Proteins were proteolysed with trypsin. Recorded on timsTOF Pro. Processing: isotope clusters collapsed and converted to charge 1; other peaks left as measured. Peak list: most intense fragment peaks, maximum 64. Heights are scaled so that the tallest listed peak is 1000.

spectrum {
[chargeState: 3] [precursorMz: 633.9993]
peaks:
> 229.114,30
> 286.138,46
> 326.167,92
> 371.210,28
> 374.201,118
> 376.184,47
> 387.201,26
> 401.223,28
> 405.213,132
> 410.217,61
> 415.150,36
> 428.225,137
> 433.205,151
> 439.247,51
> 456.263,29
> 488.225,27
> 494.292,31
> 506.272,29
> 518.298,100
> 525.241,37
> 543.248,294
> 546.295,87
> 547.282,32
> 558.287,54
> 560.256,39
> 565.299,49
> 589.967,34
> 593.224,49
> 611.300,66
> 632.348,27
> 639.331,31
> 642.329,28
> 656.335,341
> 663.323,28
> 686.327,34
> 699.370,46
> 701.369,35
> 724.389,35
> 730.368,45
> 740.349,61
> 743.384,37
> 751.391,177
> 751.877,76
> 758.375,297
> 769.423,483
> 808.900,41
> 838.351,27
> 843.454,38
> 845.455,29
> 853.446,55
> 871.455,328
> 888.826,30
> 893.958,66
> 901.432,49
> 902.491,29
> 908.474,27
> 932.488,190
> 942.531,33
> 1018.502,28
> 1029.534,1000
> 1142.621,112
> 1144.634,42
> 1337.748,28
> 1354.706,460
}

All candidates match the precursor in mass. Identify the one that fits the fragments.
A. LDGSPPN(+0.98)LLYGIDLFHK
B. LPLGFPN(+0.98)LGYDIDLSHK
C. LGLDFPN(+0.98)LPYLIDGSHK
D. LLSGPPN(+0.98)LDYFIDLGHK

C - LGLDFPN(+0.98)LPYLIDGSHK.

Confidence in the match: 98%
Fragment annotation: 371.210 [y3], 410.217 [y4-H2O], 428.225 [y4], 506.272 [y9-H2O++], 518.298 [a5], 525.241 [y5-H2O], 543.248 [y5], 546.295 [b5], 656.335 [y6], 699.370 [int. PN(+0.98)LPYL], 751.391 [y13++], 758.375 [b7], 769.423 [y7], 808.900 [y14++], 853.446 [b8-H2O], 871.455 [b8], 893.958 [y16++], 932.488 [y8], 1029.534 [y9], 1142.621 [y10], 1354.706 [y12]